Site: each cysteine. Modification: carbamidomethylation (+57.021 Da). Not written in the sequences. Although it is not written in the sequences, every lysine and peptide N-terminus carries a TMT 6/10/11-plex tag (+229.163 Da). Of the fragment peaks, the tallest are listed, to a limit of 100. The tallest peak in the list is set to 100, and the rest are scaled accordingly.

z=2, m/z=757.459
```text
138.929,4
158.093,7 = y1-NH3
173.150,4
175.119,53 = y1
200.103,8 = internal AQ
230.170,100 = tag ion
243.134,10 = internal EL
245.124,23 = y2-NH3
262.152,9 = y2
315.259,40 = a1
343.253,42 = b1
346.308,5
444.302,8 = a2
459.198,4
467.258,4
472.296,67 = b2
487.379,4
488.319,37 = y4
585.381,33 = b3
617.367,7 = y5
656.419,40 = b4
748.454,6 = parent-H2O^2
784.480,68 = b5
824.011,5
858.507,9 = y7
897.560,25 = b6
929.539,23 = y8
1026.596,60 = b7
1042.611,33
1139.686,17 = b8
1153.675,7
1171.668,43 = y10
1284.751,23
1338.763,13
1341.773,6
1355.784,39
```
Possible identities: {"LELAQLELISR": "99%"}
PTMs: only the fixed ones
Intensity explained: 83%
Bond coverage: 10 of 10
Protein: Cyclin-dependent kinase 12 (CDK12, Q9NYV4)
Protein positions: 940-950
Termini: one end was not made by the enzyme
Residues the ladder does not order: none

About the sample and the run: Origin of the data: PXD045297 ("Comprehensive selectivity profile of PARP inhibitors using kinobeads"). Source species: Homo sapiens. The sample: material: lysate mix of HEK293, K-562, HepG2 cells and placenta; method: kinobeads pull-down, TMT labelled. The proteins underwent trypsin digestion.